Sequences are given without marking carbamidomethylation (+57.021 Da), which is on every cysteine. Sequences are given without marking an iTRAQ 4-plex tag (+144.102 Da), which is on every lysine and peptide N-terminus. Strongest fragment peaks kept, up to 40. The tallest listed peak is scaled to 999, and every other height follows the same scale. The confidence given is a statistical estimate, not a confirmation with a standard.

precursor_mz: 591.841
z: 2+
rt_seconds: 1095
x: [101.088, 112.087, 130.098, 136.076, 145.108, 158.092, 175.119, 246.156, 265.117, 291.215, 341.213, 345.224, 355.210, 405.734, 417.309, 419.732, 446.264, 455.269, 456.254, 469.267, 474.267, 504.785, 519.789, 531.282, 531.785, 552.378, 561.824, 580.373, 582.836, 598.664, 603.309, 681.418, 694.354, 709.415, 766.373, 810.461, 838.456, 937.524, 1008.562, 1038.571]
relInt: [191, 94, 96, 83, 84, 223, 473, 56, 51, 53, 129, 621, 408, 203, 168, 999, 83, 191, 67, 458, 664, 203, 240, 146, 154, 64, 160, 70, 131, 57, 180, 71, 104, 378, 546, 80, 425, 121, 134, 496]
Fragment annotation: {"y1 +R": 175.119, "y2 +A": 246.156, "y3 +V": 345.224, "y4 +E": 474.267, "y5 +E": 603.309, "y6 +Y": 766.373, "b1 +K": 417.309, "b2 +Y": 580.373, "b3 +E": 709.415, "b4 +E": 838.456, "b4^2": 419.732, "b5 +V": 937.524, "b5^2": 469.267, "b6 +A": 1008.562, "b6^2": 504.785, "y1-NH3": 158.092, "y4-H2O": 456.254, "a2": 552.378, "a3": 681.418, "a4": 810.461, "prec-H2O^2": 582.836, "imm(R-NH3)": 112.087, "imm(Y)": 136.076, "tag ion": 145.108}
Leading candidate: KYEEVAR - high
Modified residues: only the fixed ones; Elemental formula: C47[13C]6H87N13[15N]2O15; Explained intensity: 70%; Cleavages seen: 6 of 6; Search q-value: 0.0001; Neutral mass: 1181.667 Da

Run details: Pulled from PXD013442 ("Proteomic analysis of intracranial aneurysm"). Sample: Homo sapiens. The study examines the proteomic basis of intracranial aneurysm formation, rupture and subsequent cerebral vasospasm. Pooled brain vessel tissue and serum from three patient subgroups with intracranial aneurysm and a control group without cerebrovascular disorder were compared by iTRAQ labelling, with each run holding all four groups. Sample conditions: material: brain vessel tissue; groups in itraq mix: control and three intracranial aneurysm subgroups (pooled). Enzymatic digestion was performed using trypsin. Which instrument and fragmentation? LTQ Orbitrap and HCD.